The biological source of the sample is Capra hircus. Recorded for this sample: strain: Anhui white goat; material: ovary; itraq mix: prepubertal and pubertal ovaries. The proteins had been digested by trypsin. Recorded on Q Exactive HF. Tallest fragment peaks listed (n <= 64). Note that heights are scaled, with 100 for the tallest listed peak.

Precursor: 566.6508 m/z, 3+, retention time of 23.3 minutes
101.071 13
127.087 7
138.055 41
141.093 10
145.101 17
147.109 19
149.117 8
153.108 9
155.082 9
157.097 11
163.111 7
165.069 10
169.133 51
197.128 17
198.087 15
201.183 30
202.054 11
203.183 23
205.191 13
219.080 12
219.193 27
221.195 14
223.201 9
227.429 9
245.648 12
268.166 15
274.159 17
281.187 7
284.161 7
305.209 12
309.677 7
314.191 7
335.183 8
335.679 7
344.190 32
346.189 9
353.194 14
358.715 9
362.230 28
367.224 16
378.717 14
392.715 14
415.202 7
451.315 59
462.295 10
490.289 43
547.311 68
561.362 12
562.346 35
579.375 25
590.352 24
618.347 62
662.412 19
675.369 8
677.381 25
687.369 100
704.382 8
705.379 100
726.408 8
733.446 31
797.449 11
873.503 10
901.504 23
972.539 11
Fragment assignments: 451.315: y1+ +K(+304.21); 579.375: y2+ +Q; 726.408: y3+ +M(+15.99); 797.449: y4+ +A; 362.230: b1+ +(+304.21)-G; 490.289: b2+ +Q; 547.311: b3+ +G; 618.347: b4+ +A; 705.379: b5+ +S; 901.504: b7+ +PV; 972.539: b8+ +A; 561.362: y2-H2O+; 562.346: y2-NH3+; 662.412: y3-CH4SO+; 733.446: y4-CH4SO+; 687.369: b5-H2O+; 462.295: a2+; 590.352: a4+; 677.381: a5+; 873.503: a7+; 169.133: internal PV-CO; 197.128: internal PV; 219.080: internal AM(+15.99); 268.166: internal PVA; 284.161: internal SPV; 415.202: internal PVAM(+15.99); 101.071: Imm-Q; 305.209: whole tag
Candidate: (+304.21)-GQGASPVAM(+15.99)QK(+304.21)
P(correct): 99%
Next best: none
Mods: an iTRAQ 8-plex tag on the N-terminus, oxidation on M9 and an iTRAQ 8-plex tag on K11
Chemical formula: C58[13C]14H124N20[15N]2O22S
Monoisotopic mass: 1696.9392 Da
Matched intensity: 63%
Order not fixed by the main ion series: P6-V7